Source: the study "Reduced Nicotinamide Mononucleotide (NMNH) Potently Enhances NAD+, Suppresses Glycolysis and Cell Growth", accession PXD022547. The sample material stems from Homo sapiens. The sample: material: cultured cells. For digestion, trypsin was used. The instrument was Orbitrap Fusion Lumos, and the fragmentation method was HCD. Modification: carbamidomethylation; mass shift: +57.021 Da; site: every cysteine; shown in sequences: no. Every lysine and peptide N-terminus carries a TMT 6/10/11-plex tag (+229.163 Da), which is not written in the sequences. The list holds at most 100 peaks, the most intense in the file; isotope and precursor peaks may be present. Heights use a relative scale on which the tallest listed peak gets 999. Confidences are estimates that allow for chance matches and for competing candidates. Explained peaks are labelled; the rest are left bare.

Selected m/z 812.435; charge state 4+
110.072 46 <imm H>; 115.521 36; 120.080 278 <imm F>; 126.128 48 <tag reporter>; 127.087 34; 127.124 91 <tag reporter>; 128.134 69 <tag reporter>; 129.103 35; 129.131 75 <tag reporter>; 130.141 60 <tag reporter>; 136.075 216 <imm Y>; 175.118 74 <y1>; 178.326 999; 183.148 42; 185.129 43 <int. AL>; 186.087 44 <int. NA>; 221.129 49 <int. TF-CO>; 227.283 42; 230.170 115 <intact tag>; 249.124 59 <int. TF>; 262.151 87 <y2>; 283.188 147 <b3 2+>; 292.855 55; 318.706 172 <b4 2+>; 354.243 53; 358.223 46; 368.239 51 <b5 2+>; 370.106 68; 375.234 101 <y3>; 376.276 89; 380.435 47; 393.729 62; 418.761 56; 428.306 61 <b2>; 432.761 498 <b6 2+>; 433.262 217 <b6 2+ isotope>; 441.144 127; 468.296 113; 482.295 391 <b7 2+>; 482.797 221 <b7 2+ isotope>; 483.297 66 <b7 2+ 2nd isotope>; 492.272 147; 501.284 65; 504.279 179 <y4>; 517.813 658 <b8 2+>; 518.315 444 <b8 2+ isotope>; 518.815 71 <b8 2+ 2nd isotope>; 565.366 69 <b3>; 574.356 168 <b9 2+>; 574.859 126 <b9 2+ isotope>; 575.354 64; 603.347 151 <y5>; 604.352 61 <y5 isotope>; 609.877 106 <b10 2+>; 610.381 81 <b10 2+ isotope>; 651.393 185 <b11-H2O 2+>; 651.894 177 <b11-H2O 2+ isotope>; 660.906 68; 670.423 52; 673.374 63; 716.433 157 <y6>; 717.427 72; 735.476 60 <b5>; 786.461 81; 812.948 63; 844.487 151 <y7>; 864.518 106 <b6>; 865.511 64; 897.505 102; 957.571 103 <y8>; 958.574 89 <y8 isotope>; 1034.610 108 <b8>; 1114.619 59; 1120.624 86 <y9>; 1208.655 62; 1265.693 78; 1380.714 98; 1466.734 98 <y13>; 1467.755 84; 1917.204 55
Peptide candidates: {"VVHAVEVALATFNAESN(deam)GSYLQLVEISR": "speculative"}
Neutral mass: 3245.711 Da